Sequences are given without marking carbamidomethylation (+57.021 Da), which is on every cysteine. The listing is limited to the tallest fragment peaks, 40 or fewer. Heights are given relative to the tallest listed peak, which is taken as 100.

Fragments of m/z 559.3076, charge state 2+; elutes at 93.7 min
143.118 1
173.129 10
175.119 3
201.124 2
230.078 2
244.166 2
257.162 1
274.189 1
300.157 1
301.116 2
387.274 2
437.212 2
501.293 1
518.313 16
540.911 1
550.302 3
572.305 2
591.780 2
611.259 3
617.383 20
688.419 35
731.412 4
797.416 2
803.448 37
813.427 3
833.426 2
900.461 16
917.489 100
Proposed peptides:
  SLNDAVMIVR 99%
Modifications: none | Molecular formula: C47H84N14O15S | Monoisotopic mass: 1116.5961 Da | Error: +4.0 ppm | Share of listed intensity explained: 90% | Bond coverage: 8 of 9 | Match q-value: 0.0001 | Species: Toxoplasma gondii | Neutral mass: 1116.601 Da | Residues whose order the peaks leave open: S1-L2
Peaks accounted for:
143.118 1 ?
173.129 10 a2
175.119 3 y1
201.124 2 b2
230.078 2 int. ND
244.166 2 ?
257.162 1 y2-17
274.189 1 y2
300.157 1 ?
301.116 2 int. NDA
387.274 2 y3
437.212 2 ?
501.293 1 ?
518.313 16 y4
540.911 1 ?
550.302 3 precursor-18^2+
572.305 2 ?
591.780 2 ?
611.259 3 ?
617.383 20 y5
688.419 35 y6
731.412 4 ?
797.416 2 ?
803.448 37 y7
813.427 3 ?
833.426 2 ?
900.461 16 y8-17
917.489 100 y8

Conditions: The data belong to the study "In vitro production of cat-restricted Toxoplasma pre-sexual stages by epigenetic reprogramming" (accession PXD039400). Species listed for the study: Homo sapiens and Toxoplasma gondii RH. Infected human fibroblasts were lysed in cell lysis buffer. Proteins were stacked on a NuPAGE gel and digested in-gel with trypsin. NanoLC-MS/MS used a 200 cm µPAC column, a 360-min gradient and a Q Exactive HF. Proteins were proteolysed with trypsin. Note that the instrument was Q Exactive HF.